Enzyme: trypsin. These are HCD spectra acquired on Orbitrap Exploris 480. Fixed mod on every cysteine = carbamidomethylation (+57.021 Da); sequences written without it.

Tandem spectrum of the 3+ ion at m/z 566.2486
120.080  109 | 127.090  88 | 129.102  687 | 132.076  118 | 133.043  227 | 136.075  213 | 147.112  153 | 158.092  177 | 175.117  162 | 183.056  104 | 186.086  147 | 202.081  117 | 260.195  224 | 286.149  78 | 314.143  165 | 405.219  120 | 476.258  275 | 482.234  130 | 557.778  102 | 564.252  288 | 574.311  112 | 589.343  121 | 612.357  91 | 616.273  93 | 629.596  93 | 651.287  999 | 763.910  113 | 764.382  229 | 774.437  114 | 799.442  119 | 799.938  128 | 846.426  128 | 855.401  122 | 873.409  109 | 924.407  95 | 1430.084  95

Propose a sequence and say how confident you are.
NAQSVGTDCLSTCQR (0.99)

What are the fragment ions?
  133.043 imm C(cam)
  158.092 a2
  175.117 y1
  186.086 b2
  286.149 a3
  314.143 b3
  482.234 b5-H2O
  564.252 y4
  651.287 y5
  924.407 y7

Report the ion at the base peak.
m/z 651.287 is y5: the last 5 residues (STCQR), charge 1+.

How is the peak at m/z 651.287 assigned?
The peak at m/z 651.287 belongs to y5, i.e. the last 5 residues (STCQR), charge 1+.